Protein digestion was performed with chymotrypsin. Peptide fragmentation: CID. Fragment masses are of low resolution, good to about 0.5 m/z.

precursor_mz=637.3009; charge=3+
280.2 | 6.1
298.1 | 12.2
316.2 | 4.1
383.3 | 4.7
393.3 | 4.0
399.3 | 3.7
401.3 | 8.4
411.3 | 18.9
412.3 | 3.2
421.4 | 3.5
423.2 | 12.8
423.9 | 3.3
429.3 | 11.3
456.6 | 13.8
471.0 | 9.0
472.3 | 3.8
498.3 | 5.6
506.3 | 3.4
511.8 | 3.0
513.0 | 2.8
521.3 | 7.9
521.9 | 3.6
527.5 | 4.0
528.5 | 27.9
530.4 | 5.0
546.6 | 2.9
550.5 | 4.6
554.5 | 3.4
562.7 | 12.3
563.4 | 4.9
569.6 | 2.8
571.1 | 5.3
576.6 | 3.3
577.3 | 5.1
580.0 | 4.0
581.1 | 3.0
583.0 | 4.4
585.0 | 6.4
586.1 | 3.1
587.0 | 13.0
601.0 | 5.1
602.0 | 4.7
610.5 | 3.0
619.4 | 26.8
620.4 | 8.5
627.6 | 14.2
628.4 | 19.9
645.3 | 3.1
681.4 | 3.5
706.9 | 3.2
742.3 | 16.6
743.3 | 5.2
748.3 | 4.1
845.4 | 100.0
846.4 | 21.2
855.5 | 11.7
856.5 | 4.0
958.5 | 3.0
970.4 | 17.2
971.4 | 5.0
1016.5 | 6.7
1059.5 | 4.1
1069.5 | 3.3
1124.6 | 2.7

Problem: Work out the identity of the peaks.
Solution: y3 +C(+57.02)RY (498.3), y5 +DE (742.3), y6 +I (855.5), y7 +D (970.4), y8 +V (1069.5), b7²⁺ (421.4), b8²⁺ +V (471.0), b9²⁺ +D (528.5), b10²⁺ +I (585.0), b12²⁺ +DE (706.9), y5 isotope (743.3), y6 isotope (856.5), y7 isotope (971.4)

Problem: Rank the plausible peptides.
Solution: RKIGPEC(+57.02)VDIDEC(+57.02)RY
Estimated confidence: 0.99

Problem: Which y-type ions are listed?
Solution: y3, y5, y6, y7 and y8.

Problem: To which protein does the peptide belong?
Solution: EGF-containing fibulin-like extracellular matrix protein 2 (EFEMP2, O95967), residues 156 to 170.

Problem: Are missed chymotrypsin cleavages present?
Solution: Count: 0.

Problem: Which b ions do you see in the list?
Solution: b7, b8, b9, b10 and b12.